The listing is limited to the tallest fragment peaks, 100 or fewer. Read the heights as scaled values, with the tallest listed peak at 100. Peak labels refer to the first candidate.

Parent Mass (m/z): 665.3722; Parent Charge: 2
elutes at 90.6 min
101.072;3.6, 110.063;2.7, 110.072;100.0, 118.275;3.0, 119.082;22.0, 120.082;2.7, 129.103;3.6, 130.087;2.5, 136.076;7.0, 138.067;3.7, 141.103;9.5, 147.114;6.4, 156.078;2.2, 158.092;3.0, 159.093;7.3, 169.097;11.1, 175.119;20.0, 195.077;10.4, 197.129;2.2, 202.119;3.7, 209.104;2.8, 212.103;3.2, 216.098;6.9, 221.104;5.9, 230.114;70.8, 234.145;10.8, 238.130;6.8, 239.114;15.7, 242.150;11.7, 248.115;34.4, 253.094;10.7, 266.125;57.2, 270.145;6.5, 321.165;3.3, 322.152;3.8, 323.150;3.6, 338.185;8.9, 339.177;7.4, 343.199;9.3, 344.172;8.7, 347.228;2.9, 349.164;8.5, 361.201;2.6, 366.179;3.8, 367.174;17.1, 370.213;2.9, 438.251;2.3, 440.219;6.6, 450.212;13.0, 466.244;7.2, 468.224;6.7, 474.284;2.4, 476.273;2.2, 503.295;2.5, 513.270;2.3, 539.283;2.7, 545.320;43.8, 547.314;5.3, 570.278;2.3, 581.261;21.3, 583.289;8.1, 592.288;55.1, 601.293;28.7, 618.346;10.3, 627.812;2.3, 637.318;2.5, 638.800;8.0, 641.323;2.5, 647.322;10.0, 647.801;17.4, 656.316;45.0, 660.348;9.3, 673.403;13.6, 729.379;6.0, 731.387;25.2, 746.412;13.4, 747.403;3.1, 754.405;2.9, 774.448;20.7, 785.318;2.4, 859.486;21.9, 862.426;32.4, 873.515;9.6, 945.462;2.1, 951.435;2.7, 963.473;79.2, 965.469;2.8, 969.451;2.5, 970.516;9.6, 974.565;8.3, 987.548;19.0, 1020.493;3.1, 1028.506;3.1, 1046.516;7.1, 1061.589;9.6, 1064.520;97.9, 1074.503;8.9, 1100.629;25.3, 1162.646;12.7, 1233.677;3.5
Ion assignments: 147.114 is y1; 234.145 is y2; 347.228 is y3; 476.273 is y4; 547.314 is y5; 618.346 is y6; 746.412 is y7; 859.486 is y8; 987.548 is y9; 1100.629 is y10; 230.114 is b2; 343.199 is b3; 129.103 is y1-18; 130.087 is y1-17; 729.379 is y7-17; 970.516 is y9-17; 212.103 is b2-18; 202.119 is a2; 101.072 is immonium Q
Interpretation: TQIQLQAAEISK (prob. 0.99)
Mods: none; Formula: C57H100N16O20; Calculated monoisotopic mass: 1328.7300 Da; Matched intensity: 17%; Observed mass: 1328.730 Da
Apparently also in the isolation window: GAHTTMADALWR (2+), giving 175.119 is y1; 266.125 is b3; 361.201 is y2; 367.174 is b4; 468.224 is b5; 474.284 is y3; 545.320 is y4; 660.348 is y5; 731.387 is y6; 862.426 is y7; 963.473 is y8; 969.451 is b10; 1064.520 is y9

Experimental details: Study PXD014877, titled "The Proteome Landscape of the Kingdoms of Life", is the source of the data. Recorded for this sample: organism: Gallus gallus; fraction: high-pH fraction 7. Cleaved with trypsin. Peptides were fragmented with HCD and the spectra were recorded on Q Exactive.